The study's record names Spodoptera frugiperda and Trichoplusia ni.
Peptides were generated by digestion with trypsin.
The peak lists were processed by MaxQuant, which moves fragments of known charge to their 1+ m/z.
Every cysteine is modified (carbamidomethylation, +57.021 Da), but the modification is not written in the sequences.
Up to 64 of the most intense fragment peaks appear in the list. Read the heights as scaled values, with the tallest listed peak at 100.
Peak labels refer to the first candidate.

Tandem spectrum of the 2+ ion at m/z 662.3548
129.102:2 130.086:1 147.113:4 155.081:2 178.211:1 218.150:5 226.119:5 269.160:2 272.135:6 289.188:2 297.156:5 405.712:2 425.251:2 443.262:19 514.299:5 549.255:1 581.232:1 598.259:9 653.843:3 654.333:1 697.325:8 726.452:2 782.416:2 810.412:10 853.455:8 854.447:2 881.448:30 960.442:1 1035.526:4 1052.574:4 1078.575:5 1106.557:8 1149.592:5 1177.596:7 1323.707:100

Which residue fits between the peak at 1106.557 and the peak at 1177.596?
They sit 71.039 apart, and that matches alanine (A) (residue mass 71.037).

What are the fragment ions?
129.102 y1-H2O+, 130.086 y1-NH3+, 147.113 y1+, 155.081 int(PG), 218.150 y2+, 226.119 int(APG), 272.135 b2+, 289.188 y3+, 297.156 int(APGA), 405.712 b7++, 443.262 y5+, 514.299 y6+, 581.232 b5-NH3+, 598.259 b5+, 653.843 parent-NH3++, 697.325 b6+, 726.452 y8+, 782.416 a7+, 810.412 b7+, 853.455 a8+, 881.448 b8+, 1035.526 b10+, 1052.574 y11+, 1106.557 b11+, 1149.592 y12-H2O+, 1177.596 b12+, 1323.707 parent+

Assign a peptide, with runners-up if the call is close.
RDPNDVIAPGAAK [firm]

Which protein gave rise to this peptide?
RING-type E3 ubiquitin transferase (LOC118268559, A0A9R0D421, Spodoptera frugiperda), residues 419 to 431; number of other genes with the same peptide: 1.

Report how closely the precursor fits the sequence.
That is an error of +0.6 ppm, since the calculated m/z is 662.3544.

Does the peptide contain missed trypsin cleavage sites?
1 left uncut: after R1.

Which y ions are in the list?
y1, y2, y3, y5, y6, y8 and y11.